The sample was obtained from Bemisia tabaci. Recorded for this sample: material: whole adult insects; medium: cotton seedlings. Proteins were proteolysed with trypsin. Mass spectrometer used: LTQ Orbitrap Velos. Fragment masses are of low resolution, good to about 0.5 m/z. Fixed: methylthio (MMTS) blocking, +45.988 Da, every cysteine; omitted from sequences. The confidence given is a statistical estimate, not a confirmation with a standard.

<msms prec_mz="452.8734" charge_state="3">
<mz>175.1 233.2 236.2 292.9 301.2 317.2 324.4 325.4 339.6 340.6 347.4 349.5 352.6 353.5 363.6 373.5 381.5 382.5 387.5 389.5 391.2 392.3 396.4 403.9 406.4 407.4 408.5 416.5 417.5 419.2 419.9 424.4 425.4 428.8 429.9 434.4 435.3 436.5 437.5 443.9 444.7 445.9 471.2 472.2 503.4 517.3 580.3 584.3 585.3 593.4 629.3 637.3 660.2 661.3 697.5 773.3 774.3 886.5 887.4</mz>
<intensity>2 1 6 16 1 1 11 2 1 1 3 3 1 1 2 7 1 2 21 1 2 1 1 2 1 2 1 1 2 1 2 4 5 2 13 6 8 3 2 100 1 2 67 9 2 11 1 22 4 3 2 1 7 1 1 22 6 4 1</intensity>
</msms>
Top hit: YHIPCLLFCR [confident]
PTMs: only the fixed ones | Elemental formula: C61H93N15O12S4 | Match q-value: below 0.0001 | Measured neutral mass: 1355.598 Da
Fragment ions: 236.2 (y3++); 292.9 (y4++); 387.5 (b6++); 443.9 (b7++); 471.2 (y3); 517.3 (b8++); 584.3 (y4); 585.3 (y4 M+1); 660.2 (b5); 661.3 (b5 M+1); 773.3 (b6); 774.3 (b6 M+1); 886.5 (b7); 887.4 (b7 M+1)